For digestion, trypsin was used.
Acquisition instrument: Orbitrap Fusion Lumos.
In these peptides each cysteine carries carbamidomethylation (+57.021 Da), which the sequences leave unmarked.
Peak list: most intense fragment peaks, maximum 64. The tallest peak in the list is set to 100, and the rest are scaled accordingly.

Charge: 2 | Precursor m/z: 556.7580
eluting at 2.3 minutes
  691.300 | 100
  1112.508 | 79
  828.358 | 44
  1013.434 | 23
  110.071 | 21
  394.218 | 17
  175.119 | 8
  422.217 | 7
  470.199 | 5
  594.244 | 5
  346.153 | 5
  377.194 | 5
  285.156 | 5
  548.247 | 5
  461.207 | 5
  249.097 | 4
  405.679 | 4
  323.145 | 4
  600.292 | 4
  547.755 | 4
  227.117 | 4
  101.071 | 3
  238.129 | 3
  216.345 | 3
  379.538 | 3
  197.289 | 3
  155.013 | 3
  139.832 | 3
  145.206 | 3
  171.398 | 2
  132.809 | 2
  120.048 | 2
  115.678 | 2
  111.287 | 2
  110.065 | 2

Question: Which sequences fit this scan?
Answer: {"VGQHPCCVR": "99%"}

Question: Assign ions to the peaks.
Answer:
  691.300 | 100 [y5+]
  1112.508 | 79 [precursor+]
  828.358 | 44 [y6+]
  1013.434 | 23 [y8+]
  110.071 | 21 [imm H]
  394.218 | 17 [a4+]
  175.119 | 8 [y1+]
  422.217 | 7 [b4+]
  470.199 | 5 [y7-NH3++]
  594.244 | 5 [y4+]
  346.153 | 5 [y5++]
  377.194 | 5 [?]
  285.156 | 5 [b3+]
  548.247 | 5 [precursor-NH3++]
  461.207 | 5 [?]
  249.097 | 4 [?]
  405.679 | 4 [?]
  323.145 | 4 [internal GQH]
  600.292 | 4 [?]
  547.755 | 4 [precursor-H2O++]
  227.117 | 4 [?]
  101.071 | 3 [imm Q]
  238.129 | 3 [?]
  216.345 | 3 [?]
  379.538 | 3 [?]
  197.289 | 3 [?]
  155.013 | 3 [?]
  139.832 | 3 [?]
  145.206 | 3 [?]
  171.398 | 2 [?]
  132.809 | 2 [?]
  120.048 | 2 [?]
  115.678 | 2 [?]
  111.287 | 2 [?]
  110.065 | 2 [?]

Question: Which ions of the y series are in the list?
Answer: y1, y4, y5, y6 and y8.

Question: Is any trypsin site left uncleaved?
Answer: None.

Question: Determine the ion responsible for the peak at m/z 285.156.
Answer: Ion b3+ is the peak at m/z 285.156: the first 3 residues (VGQ), charge 1+.